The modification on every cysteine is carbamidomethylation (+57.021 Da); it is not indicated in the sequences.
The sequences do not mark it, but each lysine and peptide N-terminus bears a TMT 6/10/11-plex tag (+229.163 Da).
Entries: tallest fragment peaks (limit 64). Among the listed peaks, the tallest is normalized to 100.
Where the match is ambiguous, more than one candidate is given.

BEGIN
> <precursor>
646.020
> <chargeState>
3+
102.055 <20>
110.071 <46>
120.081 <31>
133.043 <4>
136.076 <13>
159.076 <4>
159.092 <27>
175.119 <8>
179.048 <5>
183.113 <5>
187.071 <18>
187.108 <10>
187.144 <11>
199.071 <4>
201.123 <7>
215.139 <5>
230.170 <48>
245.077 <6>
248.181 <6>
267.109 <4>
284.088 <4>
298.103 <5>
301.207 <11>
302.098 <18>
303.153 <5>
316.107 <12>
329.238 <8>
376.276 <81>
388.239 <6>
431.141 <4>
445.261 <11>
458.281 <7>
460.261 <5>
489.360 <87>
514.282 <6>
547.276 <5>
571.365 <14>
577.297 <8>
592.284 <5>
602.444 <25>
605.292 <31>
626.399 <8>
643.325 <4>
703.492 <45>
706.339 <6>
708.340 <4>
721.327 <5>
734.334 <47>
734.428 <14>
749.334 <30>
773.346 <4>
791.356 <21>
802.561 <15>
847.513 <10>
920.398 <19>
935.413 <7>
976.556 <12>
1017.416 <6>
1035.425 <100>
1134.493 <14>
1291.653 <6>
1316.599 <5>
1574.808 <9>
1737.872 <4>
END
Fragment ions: 102.06 = E immonium, 133.04 = C(cam) immonium, 159.08 = EG-CO internal, 183.11 = VT-H2O internal, 187.07 = EG internal, 187.14 = TL-CO internal, 201.12 = VT internal, 215.14 = TL internal, 230.17 = intact tag, 245.08 = ED internal, 284.09 = GED-H2O internal, 301.21 = b1, 302.10 = GED internal, 376.28 = y1, 388.24 = b2, 431.14 = EGED internal, 445.26 = b3, 489.36 = y2, 577.30 = a4, 602.44 = y3, 605.29 = b4, 703.49 = y4, 706.34 = a5, 734.33 = b5, 773.35 = b6-H2O, 791.36 = b6, 802.56 = y5, 920.40 = b7, 1017.42 = b8-H2O, 1035.43 = b8, 1134.49 = b9, 1316.60 = b11-H2O
Likeliest peptide: ASGCEGEDVVTLLK (99%)
Mods: only the fixed ones | Chemical formula: C77[13C]8H144N18[15N]2O28S | Share of listed intensity explained: 67% | Backbone bonds with an ion: 13 of 13 | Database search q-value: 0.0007 | Precursor neutral mass: 1935.038 Da | Order not fixed by the main ion series: none

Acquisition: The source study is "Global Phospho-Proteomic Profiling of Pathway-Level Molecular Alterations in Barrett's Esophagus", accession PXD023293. In terms of species, the sample is from Homo sapiens. Recorded for this sample: material: esophageal biopsy; multiplexed: Barrett's esophagus, paired adjacent normal and non-Barrett's control biopsies. Enzyme used for proteolysis: trypsin. Data acquired on Q Exactive HF-X. Fragment m/z values are singly charged equivalents where a charge could be assigned, and as recorded otherwise.